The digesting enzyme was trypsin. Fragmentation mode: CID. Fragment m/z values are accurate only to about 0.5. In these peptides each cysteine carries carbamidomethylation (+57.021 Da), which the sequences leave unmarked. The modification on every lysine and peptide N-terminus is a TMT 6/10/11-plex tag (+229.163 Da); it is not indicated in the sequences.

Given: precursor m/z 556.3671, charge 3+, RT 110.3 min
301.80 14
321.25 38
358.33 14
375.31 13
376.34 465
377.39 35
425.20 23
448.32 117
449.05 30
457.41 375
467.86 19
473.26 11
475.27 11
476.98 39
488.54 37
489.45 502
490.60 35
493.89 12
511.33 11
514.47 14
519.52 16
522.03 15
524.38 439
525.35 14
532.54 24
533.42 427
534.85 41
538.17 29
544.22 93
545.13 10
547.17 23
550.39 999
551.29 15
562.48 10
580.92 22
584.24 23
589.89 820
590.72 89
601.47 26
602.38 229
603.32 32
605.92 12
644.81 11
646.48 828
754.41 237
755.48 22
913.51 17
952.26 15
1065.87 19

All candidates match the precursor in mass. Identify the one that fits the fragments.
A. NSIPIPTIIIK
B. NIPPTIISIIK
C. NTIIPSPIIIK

Best fit: A

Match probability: 0.99
Peak annotations: p-18^3 at 550.39, b10^2 at 646.48, b9^2 at 589.89, y2 at 489.45, y1 at 376.34, b8-18^2 at 524.38, b8^2 at 533.42, y6^2 at 457.41, b5 at 754.41, y3 at 602.38, y6-18^2 at 448.32, b3 at 544.22, b7^2 at 476.98, y1 13C at 377.39, y2 13C at 490.60, y3 13C at 603.32, y3-18 at 584.24, b9-18^2 at 580.92, b5 13C at 755.48, b3 13C at 545.13